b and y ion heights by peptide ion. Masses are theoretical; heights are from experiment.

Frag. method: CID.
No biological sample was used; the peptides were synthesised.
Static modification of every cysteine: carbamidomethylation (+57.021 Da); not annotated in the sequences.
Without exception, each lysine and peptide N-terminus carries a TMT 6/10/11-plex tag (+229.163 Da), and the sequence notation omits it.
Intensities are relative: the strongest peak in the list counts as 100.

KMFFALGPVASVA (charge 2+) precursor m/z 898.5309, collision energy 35
1449.8693 / 3 b9
1253.7480 / 17 b7
1196.7266 / 27 b6
1083.6426 / 13 b5
1012.6054 / 7 b4
865.5370 / 9 b3
854.0070 / 34 b12^2
804.4728 / 51 b11^2
784.4564 / 3 y9
760.9568 / 100 b10^2
725.4382 / 69 b9^2
718.4686 / 3 b2
713.4192 / 4 y8
675.9041 / 6 b8^2
627.3777 / 21 b7^2
600.3351 / 6 y7
598.8669 / 17 b6^2
587.4281 / 1 b1
543.3137 / 4 y6

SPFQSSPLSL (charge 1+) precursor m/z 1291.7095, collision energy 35
1160.6149 / 68 b9
1073.5829 / 51 b8
975.5146 / 40 y9
960.4988 / 3 b7
863.4460 / 100 b6
776.4140 / 44 b5
731.3934 / 2 y7
689.3820 / 39 b4
561.3234 / 10 b3
516.3028 / 2 y5
429.2708 / 3 y4

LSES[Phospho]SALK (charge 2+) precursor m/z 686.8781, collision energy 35
1030.5020 / 13 y7
997.4805 / 29 b7
943.4699 / 7 y6
884.3964 / 11 b6
814.4273 / 11 y5
813.3593 / 1 b5
726.3273 / 5 b4
647.4290 / 100 y4
560.3969 / 17 y3
559.3289 / 29 b3
515.7546 / 9 y7^2
489.3598 / 31 y2
472.2386 / 3 y6^2
430.2863 / 8 b2
376.2757 / 70 y1
343.2543 / 18 b1

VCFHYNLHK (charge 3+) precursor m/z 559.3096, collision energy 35
1163.5869 / 6 b7
1050.5028 / 3 b6
936.4599 / 9 b5
903.5250 / 5 y5
773.3966 / 40 b4
740.4617 / 33 y4
674.3451 / 12 y8^2
650.8265 / 16 b8^2
636.3377 / 31 b3
626.4187 / 29 y3
594.3298 / 2 y7^2
582.2971 / 55 b7^2
525.7551 / 99 b6^2
520.7956 / 9 y6^2
513.3347 / 100 y2
489.2693 / 6 b2
468.7336 / 24 b5^2
452.2661 / 34 y5^2
387.2019 / 50 b4^2
376.2757 / 60 y1
370.7345 / 5 y4^2
329.2386 / 4 b1
313.7130 / 7 y3^2
257.1710 / 17 y2^2
188.6415 / 1 y1^2

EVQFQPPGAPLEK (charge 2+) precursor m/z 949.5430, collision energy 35
1539.8733 / 2 y12
1522.8103 / 4 b12
1440.8048 / 3 y11
1393.7677 / 2 b11
1312.7462 / 5 y10
1183.6309 / 11 b9
1165.6779 / 4 y9
1037.6193 / 100 y8
958.5195 / 1 b6
861.4668 / 98 b5
843.5137 / 16 y6
786.4922 / 3 y5
733.4082 / 18 b4
715.4551 / 23 y4
586.3398 / 13 b3
519.3133 / 2 y8^2
505.3183 / 2 y2
470.7869 / 1 y7^2
458.2812 / 5 b2
376.2757 / 6 y1
359.2128 / 5 b1

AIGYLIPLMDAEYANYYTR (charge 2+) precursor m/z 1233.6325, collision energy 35
1995.9520 / 2 y16
1832.8888 / 7 y15
1750.9287 / 2 b14
1719.8047 / 18 y14
1679.8916 / 1 b13
1606.7206 / 100 y13
1516.8282 / 5 b12
1509.6678 / 2 y12
1396.5837 / 5 y11
1387.7856 / 1 b11
1316.7485 / 11 b10
1265.5433 / 6 y10
1201.7217 / 25 b9
1150.5164 / 28 y9
1079.4792 / 3 y8
1070.6812 / 3 b8
957.5970 / 1 b7
950.4366 / 8 y7
860.5443 / 52 b6
787.3734 / 3 y6
747.4603 / 47 b5
716.3362 / 2 y5
634.3762 / 30 b4
633.2753 / 2 y10^2
602.2933 / 1 y4
471.3128 / 10 b3
414.2914 / 5 b2

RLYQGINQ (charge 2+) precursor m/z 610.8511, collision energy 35
1074.6257 / 28 b7
960.5828 / 44 b6
847.4988 / 14 b5
835.4308 / 2 y7
790.4773 / 18 b4
722.3468 / 2 y6
662.4187 / 16 b3
559.2834 / 6 y5
537.8165 / 100 b7^2
499.3554 / 6 b2
480.7950 / 36 b6^2
431.2249 / 3 y4
424.2530 / 20 b5^2
395.7423 / 14 b4^2
386.2713 / 13 b1
374.2034 / 4 y3
261.1194 / 19 y2

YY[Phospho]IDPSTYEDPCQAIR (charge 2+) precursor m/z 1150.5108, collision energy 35
1556.6395 / 42 b10
1551.6744 / 3 y13
1441.6125 / 4 b9
1436.6475 / 74 y12
1252.5626 / 2 y10
988.4517 / 2 y8
864.3742 / 100 b4
859.4091 / 4 y7
749.3473 / 4 b3
744.3821 / 77 y6
636.2632 / 3 b2
393.2336 / 1 b1

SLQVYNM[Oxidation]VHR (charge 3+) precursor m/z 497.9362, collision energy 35
1180.6234 / 2 b8
934.4564 / 10 y7
835.3879 / 29 y6
820.4766 / 14 b5
672.3246 / 60 y5
659.3448 / 43 b9^2
657.4133 / 100 b4
558.2817 / 100 y4
430.2863 / 19 b2
418.1976 / 33 y6^2
411.2463 / 33 y3
336.6660 / 12 y5^2
312.1779 / 21 y2
279.6445 / 14 y4^2
175.1190 / 12 y1

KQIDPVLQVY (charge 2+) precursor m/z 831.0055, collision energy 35
1380.8615 / 1 b8
1252.8030 / 8 b7
1139.7189 / 6 b6
943.5977 / 37 b4
740.4686 / 51 b9^2
718.4134 / 15 y6
715.4867 / 3 b2
690.9344 / 100 b8^2
626.9051 / 18 b7^2
587.4281 / 2 b1
570.3631 / 16 b6^2
520.8289 / 2 b5^2

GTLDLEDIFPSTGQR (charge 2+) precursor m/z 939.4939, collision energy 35
1703.8689 / 4 b14
1591.7963 / 3 y14
1490.7485 / 5 y13
1417.7412 / 1 b11
1377.6644 / 11 y12
1262.6376 / 66 y11
1233.6565 / 38 b9
1149.5535 / 12 y10
1086.5880 / 30 b8
1020.5109 / 23 y9
973.5040 / 100 b7
905.4839 / 99 y8
858.4770 / 21 b6
792.3999 / 22 y7
729.4344 / 11 b5
645.3315 / 31 y6
616.3503 / 82 b4
548.2787 / 2 y5
501.3234 / 8 b3
461.2467 / 2 y4
388.2393 / 8 b2
360.1990 / 5 y3
287.1917 / 2 b1